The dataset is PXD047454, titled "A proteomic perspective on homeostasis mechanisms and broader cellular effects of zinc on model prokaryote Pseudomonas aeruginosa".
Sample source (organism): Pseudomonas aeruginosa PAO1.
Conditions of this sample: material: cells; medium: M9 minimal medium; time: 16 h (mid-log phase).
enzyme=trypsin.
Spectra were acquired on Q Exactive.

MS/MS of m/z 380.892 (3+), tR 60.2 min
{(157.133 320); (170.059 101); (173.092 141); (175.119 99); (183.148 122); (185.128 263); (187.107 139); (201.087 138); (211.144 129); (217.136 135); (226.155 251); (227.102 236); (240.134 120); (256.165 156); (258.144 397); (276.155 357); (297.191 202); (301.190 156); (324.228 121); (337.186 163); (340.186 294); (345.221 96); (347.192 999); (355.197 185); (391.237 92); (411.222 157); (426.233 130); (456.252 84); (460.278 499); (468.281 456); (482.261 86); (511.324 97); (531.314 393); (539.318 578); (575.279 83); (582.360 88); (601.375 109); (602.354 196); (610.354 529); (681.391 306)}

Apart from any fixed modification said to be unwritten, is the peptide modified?
No, none.

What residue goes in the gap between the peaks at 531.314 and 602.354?
Gap: 71.040 | Match: alanine (A) | Residue mass: 71.037

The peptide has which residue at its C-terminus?
Lysine, written K.

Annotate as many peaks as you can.
157.13: int(LA-CO), 173.09: int(AE-CO), 185.13: int(LA), 201.09: int(AE), 226.16: b2, 227.10: int(PE), 256.17: int(LAA), 258.14: y2-H2O, 276.16: y2, 337.19: b3-H2O, 340.19: int(PEL), 347.19: y3, 355.20: b3, 411.22: int(PELA), 460.28: y4, 468.28: b4, 482.26: int(PELAA), 511.32: a5, 531.31: y5, 539.32: b5, 582.36: a6, 602.35: y6, 610.35: b6, 681.39: b7

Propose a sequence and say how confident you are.
KPELAAAIAEK
Certainty: high
Lower-ranked matches: -

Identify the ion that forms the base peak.
m/z 347.192 is y3: the last 3 residues (AEK), charge 1+.

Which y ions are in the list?
y2, y3, y4, y5 and y6.

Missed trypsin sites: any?
No.